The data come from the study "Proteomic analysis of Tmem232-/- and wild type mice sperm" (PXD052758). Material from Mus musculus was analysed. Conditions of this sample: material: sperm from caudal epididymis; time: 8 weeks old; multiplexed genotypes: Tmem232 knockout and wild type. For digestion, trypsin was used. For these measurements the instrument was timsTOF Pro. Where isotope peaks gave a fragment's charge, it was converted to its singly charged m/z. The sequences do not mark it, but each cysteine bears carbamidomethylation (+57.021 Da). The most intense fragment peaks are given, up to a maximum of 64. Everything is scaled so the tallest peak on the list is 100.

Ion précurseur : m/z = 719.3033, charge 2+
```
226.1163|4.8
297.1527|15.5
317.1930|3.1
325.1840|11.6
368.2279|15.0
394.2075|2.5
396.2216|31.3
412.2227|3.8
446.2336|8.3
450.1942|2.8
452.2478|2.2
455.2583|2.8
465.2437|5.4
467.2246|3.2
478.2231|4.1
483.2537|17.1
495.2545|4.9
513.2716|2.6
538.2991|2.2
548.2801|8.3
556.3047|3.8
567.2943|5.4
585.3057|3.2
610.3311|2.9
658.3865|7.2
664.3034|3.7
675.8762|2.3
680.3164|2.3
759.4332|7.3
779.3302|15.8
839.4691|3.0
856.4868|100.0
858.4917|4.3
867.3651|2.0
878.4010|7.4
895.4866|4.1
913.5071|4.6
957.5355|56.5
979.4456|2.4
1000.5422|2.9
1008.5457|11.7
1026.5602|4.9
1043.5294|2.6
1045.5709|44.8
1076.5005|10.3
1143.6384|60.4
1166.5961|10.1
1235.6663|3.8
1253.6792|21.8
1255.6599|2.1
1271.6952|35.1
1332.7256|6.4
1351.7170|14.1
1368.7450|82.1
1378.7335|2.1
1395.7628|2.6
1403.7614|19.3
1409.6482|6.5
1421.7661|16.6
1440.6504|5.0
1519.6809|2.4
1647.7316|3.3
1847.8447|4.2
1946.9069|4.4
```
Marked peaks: 478.2231 is y4, 664.3034 is y5 +W, 779.3302 is y6 +D, 878.4010 is y7 +V, 979.4456 is y8 +T, 1076.5005 is y9 +P
Candidate: MDDPTVDWSSER (probable)
Modified residues: none
Explained intensity: 6%
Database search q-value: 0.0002
Protein's organism: Mus musculus
Stretches of unproven order: M1-D3, S9-R12